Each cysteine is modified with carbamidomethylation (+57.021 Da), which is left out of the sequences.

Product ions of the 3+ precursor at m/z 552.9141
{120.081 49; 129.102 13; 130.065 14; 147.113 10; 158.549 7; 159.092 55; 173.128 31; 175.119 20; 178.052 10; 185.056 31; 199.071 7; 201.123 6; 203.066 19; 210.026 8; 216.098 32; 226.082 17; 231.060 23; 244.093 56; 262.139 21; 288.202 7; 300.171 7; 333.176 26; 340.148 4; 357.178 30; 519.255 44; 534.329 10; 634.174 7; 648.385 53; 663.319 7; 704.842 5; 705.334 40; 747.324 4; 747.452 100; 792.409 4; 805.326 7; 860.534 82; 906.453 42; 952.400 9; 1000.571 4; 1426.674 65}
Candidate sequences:
* DDTTRDTFWWADK [99%]
Formula: C74H101N19O25
Calculated monoisotopic mass: 1655.7216 Da
Explained intensity: 39%
Protein's organism: Escherichia coli
Order taken from the database: T4-T7
Explained peaks:
y1	147.113
y2	262.139
y3	333.176
y4	519.255
y5	705.334
y10++	663.319
y11	1426.674
b2	231.060
b7	805.326
b8	952.400
y1-H2O	129.102
a2	203.066
imm F	120.081
imm W	159.092

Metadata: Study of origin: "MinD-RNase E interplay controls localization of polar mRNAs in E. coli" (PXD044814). The sample derives from Escherichia coli. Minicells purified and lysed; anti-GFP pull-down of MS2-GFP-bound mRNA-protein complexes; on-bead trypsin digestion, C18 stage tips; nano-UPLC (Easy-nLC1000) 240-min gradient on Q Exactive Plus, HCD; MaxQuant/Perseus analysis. Sample conditions: strain: chi1488 (minicell-producing); material: minicells (cell poles); extract: anti-GFP pull-down of MS2-GFP-bound RNA, on-bead tryptic digest. Cleavage enzyme: trypsin. Measurements were performed with Q Exactive Plus as the instrument. Peaks come from MaxQuant's processed lists, in which most multiply charged fragments are given as 1+.